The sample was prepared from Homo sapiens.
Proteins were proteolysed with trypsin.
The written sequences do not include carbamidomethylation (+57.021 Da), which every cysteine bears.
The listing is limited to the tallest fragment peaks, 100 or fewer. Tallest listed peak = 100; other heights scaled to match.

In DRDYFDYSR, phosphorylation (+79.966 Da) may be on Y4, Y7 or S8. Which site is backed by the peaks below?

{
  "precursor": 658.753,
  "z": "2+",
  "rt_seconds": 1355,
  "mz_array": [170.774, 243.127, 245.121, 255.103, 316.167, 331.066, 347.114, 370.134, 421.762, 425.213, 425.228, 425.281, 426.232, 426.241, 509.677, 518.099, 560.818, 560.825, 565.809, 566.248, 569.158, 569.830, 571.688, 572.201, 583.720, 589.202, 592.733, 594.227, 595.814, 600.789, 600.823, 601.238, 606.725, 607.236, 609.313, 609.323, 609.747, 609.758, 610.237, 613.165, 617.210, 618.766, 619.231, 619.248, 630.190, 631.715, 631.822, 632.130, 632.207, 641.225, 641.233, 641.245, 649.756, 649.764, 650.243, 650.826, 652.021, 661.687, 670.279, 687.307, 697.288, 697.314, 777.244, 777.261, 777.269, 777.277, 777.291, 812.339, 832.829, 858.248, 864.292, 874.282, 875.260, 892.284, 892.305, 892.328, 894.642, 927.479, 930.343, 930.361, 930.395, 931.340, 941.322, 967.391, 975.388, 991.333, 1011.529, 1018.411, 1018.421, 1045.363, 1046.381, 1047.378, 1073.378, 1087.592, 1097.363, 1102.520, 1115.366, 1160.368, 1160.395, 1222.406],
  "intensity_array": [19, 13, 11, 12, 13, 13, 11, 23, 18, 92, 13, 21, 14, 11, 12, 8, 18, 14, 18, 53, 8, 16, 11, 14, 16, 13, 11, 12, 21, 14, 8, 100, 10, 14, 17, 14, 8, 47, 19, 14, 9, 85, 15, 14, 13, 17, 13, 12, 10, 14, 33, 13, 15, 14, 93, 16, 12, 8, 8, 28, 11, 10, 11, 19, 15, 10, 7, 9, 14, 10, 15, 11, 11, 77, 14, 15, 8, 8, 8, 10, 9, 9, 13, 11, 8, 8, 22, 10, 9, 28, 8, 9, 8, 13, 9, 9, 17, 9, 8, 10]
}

The modification is on Y4: DRDY[+79.9663]FDYSR. A modification at Y4 accounts for y(3) at 425.213, y(5) at 687.307 and b(6) at 892.284, whereas one at Y7 does not. There is a fit between y(3) at 425.213, y(5) at 687.307 and b(6) at 892.284 and Y4, and none between y(3) at 425.213, y(5) at 687.307 and b(6) at 892.284 and S8.

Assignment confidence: 99%
Fragment ions: {"y(8)++": 601.238, "y(3)": 425.213, "b(6)": 892.284, "p-H3PO4++": 609.758, "y(5)": 687.307, "y(7)": 1045.363, "b(3)-NH3": 370.134, "b(5)": 777.261, "a(6)": 864.292, "b(4)-NH3": 613.165, "b(4)": 630.190, "b(8)++": 571.688, "y(2)-NH3": 245.121, "b(6)-H2O": 874.282, "b(6)-NH3": 875.260, "y(5)-NH3": 670.279, "y(6)": 930.343}